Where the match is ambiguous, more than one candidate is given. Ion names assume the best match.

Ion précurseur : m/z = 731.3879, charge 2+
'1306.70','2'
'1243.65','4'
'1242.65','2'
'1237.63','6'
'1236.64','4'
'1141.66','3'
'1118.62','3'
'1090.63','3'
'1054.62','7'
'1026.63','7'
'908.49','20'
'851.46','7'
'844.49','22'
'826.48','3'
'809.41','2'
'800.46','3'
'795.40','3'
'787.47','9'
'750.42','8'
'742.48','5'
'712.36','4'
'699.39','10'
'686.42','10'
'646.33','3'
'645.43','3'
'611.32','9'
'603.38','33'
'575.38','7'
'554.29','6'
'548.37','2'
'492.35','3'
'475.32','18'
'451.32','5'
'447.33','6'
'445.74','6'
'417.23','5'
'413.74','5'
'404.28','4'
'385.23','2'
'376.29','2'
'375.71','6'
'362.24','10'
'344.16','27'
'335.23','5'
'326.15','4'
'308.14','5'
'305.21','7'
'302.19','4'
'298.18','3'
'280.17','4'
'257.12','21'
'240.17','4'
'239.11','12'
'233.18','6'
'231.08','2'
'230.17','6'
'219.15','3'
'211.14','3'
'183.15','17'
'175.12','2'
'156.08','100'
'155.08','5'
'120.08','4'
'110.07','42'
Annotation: 156.08 y1, 110.07 imm. H, 603.38 b3, 344.16 y3, 844.49 b6-CH4SO, 257.12 y2, 908.49 b6, 475.32 b2, 183.15 int(PI-CO), 239.11 y2-H2O, 686.42 b4-CH4SO, 699.39 prec-CH4SO(2+), 362.24 b1, 611.32 y6, 787.47 b5-CH4SO, 750.42 b4, 1054.62 b8-CH4SO, 305.21 cleaved tag, 851.46 b5, 575.38 a3, 554.29 y5, 447.33 a2, 155.08 int(GP), 280.17 int(PIS-H2O), 326.15 y3-H2O, 712.36 y7, 298.18 int(PIS), 1141.66 b9-CH4SO, 1090.63 a8, 1118.62 b8, 211.14 int(PI), 795.40 y8-CH4SO, 1306.70 b10
Candidates:
- (+304.21)-GLQM(+15.99)TGPISTH [confident]
Mods: a TMTpro tag on the N-terminus and oxidation on M4
Monoisotopic mass: 1460.7618 Da
Precursor error: -0.4 ppm
Protein match: GATOR1 complex protein DEPDC5 (DEPDC5, O75140)
Location: 1014-1024
Neutral mass: 1460.761 Da
Termini: one end was not made by the enzyme

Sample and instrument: The biological material was derived from Homo sapiens. Conditions of this sample: material: cells; health: childhood B cell precursor acute lymphoblastic leukemia; extract: soluble protein after heat treatment; fraction: 55. The protein sample was treated with trypsin for digestion. Instrument used: Q Exactive HF. Fragmentation used: HCD.